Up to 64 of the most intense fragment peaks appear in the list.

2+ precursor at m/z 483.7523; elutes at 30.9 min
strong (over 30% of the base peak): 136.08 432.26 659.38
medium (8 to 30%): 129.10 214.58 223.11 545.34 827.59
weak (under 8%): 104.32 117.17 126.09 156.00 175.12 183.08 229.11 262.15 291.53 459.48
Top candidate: GSYNIK[Acetyl]SR
Est. probability: 99%
Mods: acetylation on K6
Molecular formula: C41H67N13O14
Explained intensity: 66%
Backbone bonds with an ion: 5 of 7
Source protein: Rho GDP-dissociation inhibitor 1 (Arhgdia, Q99PT1)
Taxon: Mus musculus
Order not shown by the fragments: G1-Y3
Explained peaks: 126.09 [immonium K(ac)-NH3] | 136.08 [immonium Y] | 175.12 [y1+] | 262.15 [y2+] | 432.26 [y3+] | 545.34 [y4+] | 659.38 [y5+]

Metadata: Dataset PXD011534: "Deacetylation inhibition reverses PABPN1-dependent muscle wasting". The sample was taken from Mus musculus. Conditions of this sample: genotype: PABPN1 knockdown (shRNA); extract: acetyl-lysine peptide enrichment. Proteins were subjected to digestion with trypsin. Acquisition instrument: Q Exactive.